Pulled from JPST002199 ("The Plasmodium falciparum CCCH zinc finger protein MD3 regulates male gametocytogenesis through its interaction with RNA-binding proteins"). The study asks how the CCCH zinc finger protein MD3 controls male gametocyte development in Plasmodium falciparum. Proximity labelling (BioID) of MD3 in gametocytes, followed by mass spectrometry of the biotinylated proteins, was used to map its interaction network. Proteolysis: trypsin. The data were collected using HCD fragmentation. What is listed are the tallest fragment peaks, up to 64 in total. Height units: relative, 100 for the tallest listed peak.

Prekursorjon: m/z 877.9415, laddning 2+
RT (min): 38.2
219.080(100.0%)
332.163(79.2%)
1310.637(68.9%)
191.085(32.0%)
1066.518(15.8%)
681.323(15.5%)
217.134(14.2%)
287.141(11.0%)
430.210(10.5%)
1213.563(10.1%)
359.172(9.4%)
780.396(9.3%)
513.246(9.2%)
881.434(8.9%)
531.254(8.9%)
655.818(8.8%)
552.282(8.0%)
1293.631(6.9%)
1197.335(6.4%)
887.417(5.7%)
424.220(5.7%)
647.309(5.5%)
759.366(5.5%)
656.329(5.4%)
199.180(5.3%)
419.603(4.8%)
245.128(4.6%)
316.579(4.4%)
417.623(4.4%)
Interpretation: SMIIPFNATVEQYNK - 0.99
Modifications: none
Chemical formula: C79H123N19O24S
Calculated monoisotopic mass: 1753.8709 Da
Mass error: -1.4 ppm
Intensity explained: 84%
Backbone bonds with an ion: 9 of 14
Residues whose order the peaks leave open: S1-M2, P5-F6, N7-A8, Y13-K15
Interpreted peaks:
219.080(100.0%) b2
332.163(79.2%) b3
1310.637(68.9%) y11
191.085(32.0%) a2
1066.518(15.8%) y9
681.323(15.5%) y5
217.134(14.2%) internal-PF-CO
287.141(11.0%) none
430.210(10.5%) internal-PFNA
1213.563(10.1%) none
359.172(9.4%) internal-PFN
780.396(9.3%) y6
513.246(9.2%) none
881.434(8.9%) y7
531.254(8.9%) internal-PFNAT
655.818(8.8%) y11++
552.282(8.0%) y4
1293.631(6.9%) none
1197.335(6.4%) none
887.417(5.7%) none
424.220(5.7%) y3
647.309(5.5%) y11-NH3++
759.366(5.5%) none
656.329(5.4%) none
199.180(5.3%) none
419.603(4.8%) none
245.128(4.6%) internal-PF
316.579(4.4%) none
417.623(4.4%) none